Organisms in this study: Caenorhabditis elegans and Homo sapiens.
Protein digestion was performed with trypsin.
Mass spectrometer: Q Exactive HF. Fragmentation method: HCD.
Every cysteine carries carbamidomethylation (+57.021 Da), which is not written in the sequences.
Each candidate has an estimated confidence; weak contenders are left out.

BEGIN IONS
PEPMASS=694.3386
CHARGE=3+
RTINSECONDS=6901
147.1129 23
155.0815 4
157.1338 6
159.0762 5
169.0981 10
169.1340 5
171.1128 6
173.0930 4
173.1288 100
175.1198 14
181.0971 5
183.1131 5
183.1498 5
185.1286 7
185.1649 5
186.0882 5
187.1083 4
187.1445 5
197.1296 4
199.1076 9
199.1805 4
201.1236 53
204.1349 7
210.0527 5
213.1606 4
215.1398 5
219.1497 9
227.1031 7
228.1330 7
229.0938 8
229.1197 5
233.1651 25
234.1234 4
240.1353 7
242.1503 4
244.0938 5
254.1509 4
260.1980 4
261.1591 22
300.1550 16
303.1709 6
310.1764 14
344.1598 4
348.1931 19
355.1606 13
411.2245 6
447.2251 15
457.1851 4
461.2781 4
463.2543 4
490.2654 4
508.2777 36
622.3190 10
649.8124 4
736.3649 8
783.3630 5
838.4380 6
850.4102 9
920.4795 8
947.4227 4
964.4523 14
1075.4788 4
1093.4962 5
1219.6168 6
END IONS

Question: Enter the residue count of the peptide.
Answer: Its length is 18 residues.

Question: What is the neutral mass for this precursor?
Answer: It comes to 2079.994 Da, via (m/z − 1.00728) × 3.

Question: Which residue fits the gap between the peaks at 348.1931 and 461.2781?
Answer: Gap of 113.0850 observed, consistent with residue mass 113.0841 for leucine or isoleucine (L/I).

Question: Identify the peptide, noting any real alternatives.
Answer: SIFLADINNENNNNPTYK, 99%

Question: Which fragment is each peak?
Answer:
173.1288,a_2
201.1236,b_2
508.2777,y_4
233.1651,int IF-CO
147.1129,y_1
261.1591,int IF
348.1931,b_3
300.1550,int LAD
447.2251,int FLAD
964.4523,y_8
310.1764,y_2
622.3190,y_5
850.4102,y_7
199.1076,int PT
736.3649,y_6
229.0938,int NN
185.1286,int LA
228.1330,int IN
171.1128,int PT-CO
157.1338,int LA-CO
411.2245,y_3
183.1131,b_2-H2O
244.0938,int NE
229.1197,int DI
181.0971,int PT-H2O
1093.4962,y_9
490.2654,y_4-H2O
947.4227,y_8-NH3
1075.4788,y_9-H2O
461.2781,b_4